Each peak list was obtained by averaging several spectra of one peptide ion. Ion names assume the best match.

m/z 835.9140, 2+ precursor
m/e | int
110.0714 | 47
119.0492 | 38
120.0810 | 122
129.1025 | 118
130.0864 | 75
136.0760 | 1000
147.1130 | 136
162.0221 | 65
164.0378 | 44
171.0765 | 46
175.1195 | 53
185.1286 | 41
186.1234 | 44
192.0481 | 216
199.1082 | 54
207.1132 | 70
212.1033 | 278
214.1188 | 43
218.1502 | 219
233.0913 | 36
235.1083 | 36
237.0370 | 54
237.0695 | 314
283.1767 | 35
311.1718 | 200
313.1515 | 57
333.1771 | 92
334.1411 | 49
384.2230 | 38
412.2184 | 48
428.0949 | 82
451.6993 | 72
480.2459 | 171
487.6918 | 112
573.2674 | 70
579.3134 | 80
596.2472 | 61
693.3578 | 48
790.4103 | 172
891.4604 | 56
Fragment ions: 136.0760 (Y immonium); 212.1033 (PN internal); 218.1502 (y2); 311.1718 (b3-H2O); 790.4103 (y7); 480.2459 (y4); 147.1130 (y1); 120.0810 (F immonium); 129.1025 (y1-H2O); 333.1771 (y3); 579.3134 (y5); 130.0864 (y1-NH3); 573.2674 (PNVFD internal); 313.1515 (TPN internal); 891.4604 (y8); 199.1082 (TP internal); 334.1411 (FDA internal); 693.3578 (y6); 412.2184 (TPNV internal); 186.1234 (NV-CO internal); 214.1188 (NV internal)
Potential peptides: {"EAKKYC(cam)TPNVFDAK": 0.99}
Intensity explained: 68%; Backbone bonds with an ion: 8 of 13

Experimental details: Taxonomy: Escherichia coli. Method used for fragmentation: HCD.